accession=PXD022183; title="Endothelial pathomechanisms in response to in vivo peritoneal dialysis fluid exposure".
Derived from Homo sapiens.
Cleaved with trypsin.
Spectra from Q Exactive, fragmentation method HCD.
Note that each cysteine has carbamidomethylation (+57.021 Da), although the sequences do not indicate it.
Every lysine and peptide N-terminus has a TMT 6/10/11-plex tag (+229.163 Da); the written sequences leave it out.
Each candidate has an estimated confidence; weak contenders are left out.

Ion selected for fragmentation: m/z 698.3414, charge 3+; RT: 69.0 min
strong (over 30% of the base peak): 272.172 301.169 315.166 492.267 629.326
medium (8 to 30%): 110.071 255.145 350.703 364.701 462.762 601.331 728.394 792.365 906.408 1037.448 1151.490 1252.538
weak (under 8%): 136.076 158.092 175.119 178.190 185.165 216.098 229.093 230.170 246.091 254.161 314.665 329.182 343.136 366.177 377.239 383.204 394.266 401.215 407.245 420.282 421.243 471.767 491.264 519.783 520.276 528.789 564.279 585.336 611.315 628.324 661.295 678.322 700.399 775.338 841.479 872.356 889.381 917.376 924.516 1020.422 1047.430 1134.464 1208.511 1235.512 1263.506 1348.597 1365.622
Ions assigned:
ion	m/z
y1 +R	175.119
y2 +P	272.172
y3 +E	401.215
y4 +Y	564.279
y5 +N	678.322
y6 +N	792.365
y7 +N	906.408
y8 +M	1037.448
y9 +N	1151.490
y10 +T	1252.538
y11 +I	1365.622
b1 +F	377.239
b2 +D	492.267
b3 +H	629.326
b3++	315.166
b4 +V	728.394
b4++	364.701
b5 +I	841.479
b5++	421.243
b6++ +T	471.767
b7++ +N	528.789
y1-NH3	158.092
y2-H2O	254.161
y2-NH3	255.145
y3-H2O	383.204
y5-NH3	661.295
y6-NH3	775.338
y7-NH3	889.381
y8-NH3	1020.422
y9-NH3	1134.464
y10-NH3	1235.512
y11-NH3	1348.597
b3-H2O	611.315
b6-H2O	924.516
b6-H2O++	462.762
b7-H2O++	519.783
b7-NH3++	520.276
a3	601.331
a4	700.399
int. TN	216.098
int. NN	229.093
int. NM	246.091
int. ITN	329.182
int. NNN	343.136
H immonium	110.071
Y immonium	136.076
intact tag	230.170
ID: FDHVITNMNNNYEPR
P(correct): 99%
Formula: C88[13C]4H138N25[15N]O28S
Calculated mass: 2091.9999 Da
Precursor mass error: +1.2 ppm
Intensity explained: 88%
Order not shown by the fragments: none